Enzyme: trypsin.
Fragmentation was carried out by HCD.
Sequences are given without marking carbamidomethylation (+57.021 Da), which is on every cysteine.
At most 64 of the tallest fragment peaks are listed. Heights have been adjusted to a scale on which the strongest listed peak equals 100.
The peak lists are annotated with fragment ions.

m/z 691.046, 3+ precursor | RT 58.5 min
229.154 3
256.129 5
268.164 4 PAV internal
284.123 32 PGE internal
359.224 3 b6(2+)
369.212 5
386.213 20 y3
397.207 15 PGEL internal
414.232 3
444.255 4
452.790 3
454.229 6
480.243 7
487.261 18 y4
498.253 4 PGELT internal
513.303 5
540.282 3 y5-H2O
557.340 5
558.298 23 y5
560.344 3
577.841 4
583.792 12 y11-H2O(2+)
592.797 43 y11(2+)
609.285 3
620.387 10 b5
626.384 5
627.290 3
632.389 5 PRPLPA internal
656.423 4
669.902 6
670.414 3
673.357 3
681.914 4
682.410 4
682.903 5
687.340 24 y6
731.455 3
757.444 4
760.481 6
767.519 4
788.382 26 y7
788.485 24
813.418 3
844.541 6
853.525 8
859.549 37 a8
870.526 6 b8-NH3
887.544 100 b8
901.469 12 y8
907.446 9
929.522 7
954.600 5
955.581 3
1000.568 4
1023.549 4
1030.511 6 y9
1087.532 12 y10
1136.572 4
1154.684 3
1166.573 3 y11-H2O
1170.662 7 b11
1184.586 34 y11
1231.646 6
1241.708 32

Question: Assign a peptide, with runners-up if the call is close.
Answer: [Carbamyl]-LPRPLPAVPGELTEATPNR
Est. probability: 0.99

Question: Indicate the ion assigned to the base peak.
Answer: For m/z 887.544, the assignment is b8: the first 8 residues (LPRPLPAV), charge 1+.

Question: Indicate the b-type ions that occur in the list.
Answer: b5, b6, b8 and b11.

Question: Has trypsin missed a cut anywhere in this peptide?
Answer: Missed sites: 0.

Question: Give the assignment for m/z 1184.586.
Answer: m/z 1184.586 is labelled y11, which refers to the last 11 residues (PGELTEATPNR), charge 1+.